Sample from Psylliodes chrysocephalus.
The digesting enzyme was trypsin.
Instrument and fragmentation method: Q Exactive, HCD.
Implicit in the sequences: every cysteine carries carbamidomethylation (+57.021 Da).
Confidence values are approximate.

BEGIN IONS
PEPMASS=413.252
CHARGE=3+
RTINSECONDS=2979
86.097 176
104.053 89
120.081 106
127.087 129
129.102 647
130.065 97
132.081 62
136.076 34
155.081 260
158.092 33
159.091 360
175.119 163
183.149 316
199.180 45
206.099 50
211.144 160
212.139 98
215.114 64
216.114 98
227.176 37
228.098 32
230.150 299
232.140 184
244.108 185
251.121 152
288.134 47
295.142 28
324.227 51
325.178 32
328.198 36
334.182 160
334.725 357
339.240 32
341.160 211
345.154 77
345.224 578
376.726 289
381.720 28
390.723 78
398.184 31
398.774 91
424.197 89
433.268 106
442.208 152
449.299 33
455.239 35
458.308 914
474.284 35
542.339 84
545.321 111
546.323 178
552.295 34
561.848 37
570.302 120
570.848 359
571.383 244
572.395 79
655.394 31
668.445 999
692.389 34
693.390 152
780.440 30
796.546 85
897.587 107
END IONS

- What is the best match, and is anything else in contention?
  PGWTKPIIIGR
Estimated confidence: 0.99
Other contenders: n/a

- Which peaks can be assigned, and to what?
  668.445: y6
458.308: y4
345.224: y3
159.091: immonium W
570.848: y10++
334.725: y6++
183.149: int. PI-CO
230.150: int. TK
155.081: b2
341.160: b3
244.108: int. GW
232.140: y2
86.097: immonium L/I
175.119: y1
211.144: int. PI
334.182: b6++
442.208: b4
127.087: a2
570.302: b5
897.587: y8
216.114: int. GW-CO
212.139: int. TK-H2O
398.774: y7++
424.197: b4-H2O
796.546: y7
542.339: y9++
390.723: b7++
345.154: int. GWT
215.114: y2-NH3
324.227: int. PII
288.134: int. WT
199.180: int. II-CO
227.176: int. II
561.848: y10-H2O++
328.198: y3-NH3
552.295: b5-H2O
449.299: y8++
158.092: y1-NH3
339.240: int. KPI
325.178: b6-H2O++
780.440: b7
381.720: b7-H2O++

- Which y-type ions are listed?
  y1, y2, y3, y4, y6, y7, y8, y9 and y10.